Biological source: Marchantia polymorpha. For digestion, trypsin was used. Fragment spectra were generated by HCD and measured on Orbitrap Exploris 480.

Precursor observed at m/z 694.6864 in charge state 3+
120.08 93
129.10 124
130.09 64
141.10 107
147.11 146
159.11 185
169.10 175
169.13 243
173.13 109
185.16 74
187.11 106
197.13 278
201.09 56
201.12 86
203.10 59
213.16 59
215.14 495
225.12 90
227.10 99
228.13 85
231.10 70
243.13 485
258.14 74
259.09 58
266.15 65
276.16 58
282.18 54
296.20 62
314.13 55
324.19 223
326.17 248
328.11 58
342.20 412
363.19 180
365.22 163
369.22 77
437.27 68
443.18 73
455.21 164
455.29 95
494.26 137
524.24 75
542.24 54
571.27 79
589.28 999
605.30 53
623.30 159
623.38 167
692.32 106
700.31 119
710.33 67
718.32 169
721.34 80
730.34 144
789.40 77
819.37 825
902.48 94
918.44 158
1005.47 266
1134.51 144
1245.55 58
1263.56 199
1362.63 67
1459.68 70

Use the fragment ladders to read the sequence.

Precursor m/z 694.6864 at 3+ works out to 2081.037 Da neutral mass.

Start at 19.018 (water plus a proton) and follow the y series from the C-terminus:
y1 147.11: +128.09 = K
y2 276.16: +129.05 = E
y3 363.19: +87.03 = S
y5 589.28: +226.09 = a gap that fits E + P (order open)
y6 718.32: +129.04 = E
y7 819.37: +101.05 = T
y8 918.44: +99.07 = V
y9 1005.47: +87.03 = S
y10 1134.51: +129.04 = E
y11 1263.56: +129.05 = E
y12 1362.63: +99.07 = V
y13 1459.68: +97.05 = P
Mass difference, last y ion to MH+: 622.36 = an unread stretch

The b ions, taken from the N-terminus, build up from a proton (1.007):
b2 243.13: +242.12 = a gap that fits E + L/I, or K + N (order open)
b3 342.20: +99.07 = V
b4 455.29: +113.09 = L/I
b6 623.38: +168.09 = a gap that fits A + P (order open)

Partial sequence: {242.12}VL{168.09}PVEESVTE{226.09}SEK. Leu and Ile weigh the same, so both are written L.

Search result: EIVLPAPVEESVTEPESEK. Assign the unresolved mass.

- EI: calculated 242.127, observed 242.12
- PA: calculated 168.090, observed 168.09
- PE: calculated 226.095, observed 226.09
Calculated mass 2081.042 Da; observed 2081.037 Da.

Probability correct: 99%
Assigned peaks:
589.28 → y5
819.37 → y7
215.14 → a2
243.13 → b2
342.20 → b3
197.13 → PV internal
1005.47 → y9
326.17 → PVE internal
169.13 → PV-CO internal
324.19 → b3-H2O
1263.56 → y11
159.11 → SV-CO internal
363.19 → y3
169.10 → PA internal
718.32 → y6
623.38 → b6
455.21 → PVEE internal
365.22 → PAPV internal
623.30 → PAPVEE internal
918.44 → y8
147.11 → y1
730.34 → y13++
1134.51 → y10
494.26 → PAPVE internal
129.10 → y1-H2O
700.31 → y6-H2O
173.13 → VT-CO internal
141.10 → PA-CO internal
187.11 → SV internal
227.10 → EP internal
455.29 → b4
225.12 → b2-H2O
201.12 → VT internal
721.34 → y13-H2O++
571.27 → y5-H2O
185.16 → IV-CO internal
258.14 → y2-H2O
443.18 → EPES internal
1459.68 → y13
231.10 → TE internal
437.27 → b4-H2O
1362.63 → y12
266.15 → PAP internal
130.09 → y1-NH3
203.10 → TE-CO internal
213.16 → IV internal
1245.55 → y11-H2O
276.16 → y2
259.09 → EE internal
314.13 → PES internal
542.24 → PVEES internal
282.18 → LPA internal